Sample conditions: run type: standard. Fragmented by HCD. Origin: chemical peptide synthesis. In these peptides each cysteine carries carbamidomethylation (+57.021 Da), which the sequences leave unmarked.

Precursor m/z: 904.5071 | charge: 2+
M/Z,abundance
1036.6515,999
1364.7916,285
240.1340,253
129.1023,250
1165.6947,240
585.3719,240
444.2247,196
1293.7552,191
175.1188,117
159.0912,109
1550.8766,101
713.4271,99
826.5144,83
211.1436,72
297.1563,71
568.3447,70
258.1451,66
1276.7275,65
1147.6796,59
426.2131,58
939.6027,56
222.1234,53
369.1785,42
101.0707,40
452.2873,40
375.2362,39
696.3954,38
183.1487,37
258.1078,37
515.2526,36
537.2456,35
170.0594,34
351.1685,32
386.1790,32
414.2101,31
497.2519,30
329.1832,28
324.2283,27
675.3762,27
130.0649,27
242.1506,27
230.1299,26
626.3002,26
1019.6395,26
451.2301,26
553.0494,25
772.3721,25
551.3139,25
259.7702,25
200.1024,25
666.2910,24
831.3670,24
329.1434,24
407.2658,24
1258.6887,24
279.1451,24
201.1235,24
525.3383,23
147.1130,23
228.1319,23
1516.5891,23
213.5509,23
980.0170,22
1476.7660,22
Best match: EKWAQEPLLQPLSLR
Confidence: 0.99
Monoisotopic mass: 1806.9992 Da
Precursor mass error: +0.2 ppm
Explained intensity: 76%
Fragment assignments: 101.0707: imm(Q) | 159.0912: imm(W) | 175.1188: y1 | 183.1487: internal PL-CO | 200.1024: internal AQ | 201.1235: internal LS | 211.1436: internal PL | 240.1340: b2-H2O | 242.1506: internal LQ | 258.1078: internal QE | 258.1451: b2 | 324.2283: internal PLL | 329.1434: internal AQE | 375.2362: y3 | 426.2131: b3-H2O | 444.2247: b3 | 452.2873: internal PLLQ | 497.2519: b4-H2O | 568.3447: y5-NH3 | 585.3719: y5 | 626.3002: b5-NH3 | 713.4271: y6 | 826.5144: y7 | 939.6027: y8 | 1036.6515: y9 | 1147.6796: y10-H2O | 1165.6947: y10 | 1276.7275: y11-NH3 | 1293.7552: y11 | 1364.7916: y12 | 1550.8766: y13